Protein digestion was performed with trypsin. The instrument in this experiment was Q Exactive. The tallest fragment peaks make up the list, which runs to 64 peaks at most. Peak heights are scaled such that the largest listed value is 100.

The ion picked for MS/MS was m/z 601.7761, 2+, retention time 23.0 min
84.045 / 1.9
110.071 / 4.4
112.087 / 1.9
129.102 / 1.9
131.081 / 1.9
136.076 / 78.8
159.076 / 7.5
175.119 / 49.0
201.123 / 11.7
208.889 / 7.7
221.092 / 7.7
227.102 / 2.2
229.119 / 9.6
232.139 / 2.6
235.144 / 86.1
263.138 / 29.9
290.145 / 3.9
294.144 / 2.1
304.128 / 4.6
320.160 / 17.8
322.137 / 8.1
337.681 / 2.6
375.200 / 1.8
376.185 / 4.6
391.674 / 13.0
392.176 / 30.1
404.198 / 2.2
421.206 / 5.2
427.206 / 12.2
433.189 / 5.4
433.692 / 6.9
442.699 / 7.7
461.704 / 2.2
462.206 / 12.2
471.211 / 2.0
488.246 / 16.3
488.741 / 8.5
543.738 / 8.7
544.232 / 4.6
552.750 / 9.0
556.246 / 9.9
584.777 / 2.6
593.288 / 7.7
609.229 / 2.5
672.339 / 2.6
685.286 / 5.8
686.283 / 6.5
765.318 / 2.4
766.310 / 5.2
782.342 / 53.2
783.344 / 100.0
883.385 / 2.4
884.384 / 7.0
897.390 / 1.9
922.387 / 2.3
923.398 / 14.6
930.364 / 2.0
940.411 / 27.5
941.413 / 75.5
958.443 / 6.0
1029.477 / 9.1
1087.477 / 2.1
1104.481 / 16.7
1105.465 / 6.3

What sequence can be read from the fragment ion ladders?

The precursor m/z of 601.7761 at charge 2+ translates to a neutral mass of 1201.538 Da.

y fragments, read from the C-terminus, starting with one water and one proton (19.018):
y1 175.119: +156.101 = R
y2 290.145: +115.026 = D
y3 427.206: +137.061 = H
y4 556.246: +129.040 = E
y5 685.286: +129.040 = E
y6 782.342: +97.056 = P
y7 883.385: +101.043 = T
y8 940.411: +57.026 = G
Between the last y ion and the whole peptide (MH+): 262.13 = a gap, perhaps V + Y

Stepping through the b ions from the N-terminus, beginning from a proton (1.007):
b2 263.138: +262.131 = a gap, perhaps V + Y
b3 320.160: +57.022 = G
b4 421.206: +101.046 = T

Reading, N- to C-terminus: [262.131]GTPEEHDR (unresolved stretches are given as masses).

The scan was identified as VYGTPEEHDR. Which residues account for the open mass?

- VY: calculated 262.132, observed 262.131
The whole peptide comes to 1201.536 Da, against 1201.538 measured.

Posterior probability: 99%
Peaks accounted for:
- y1, 175.119
- y2, 290.145
- y3, 427.206
- y4, 556.246
- y5, 685.286
- y6, 782.342
- y6++, 391.674
- y7, 883.385
- y8, 940.411
- b2, 263.138
- b3, 320.160
- b4, 421.206
- y6-NH3, 765.318
- y7-H2O++, 433.189
- y8-H2O++, 461.704
- a2, 235.144
- int(GT-CO), 131.081
- int(GT), 159.076
- int(YG), 221.092
- int(PE), 227.102
- int(YGT-H2O), 304.128
- int(YGT), 322.137
- imm. E-H2O, 84.045
- imm. H, 110.071
- imm. R-NH3, 112.087
- imm. Y, 136.076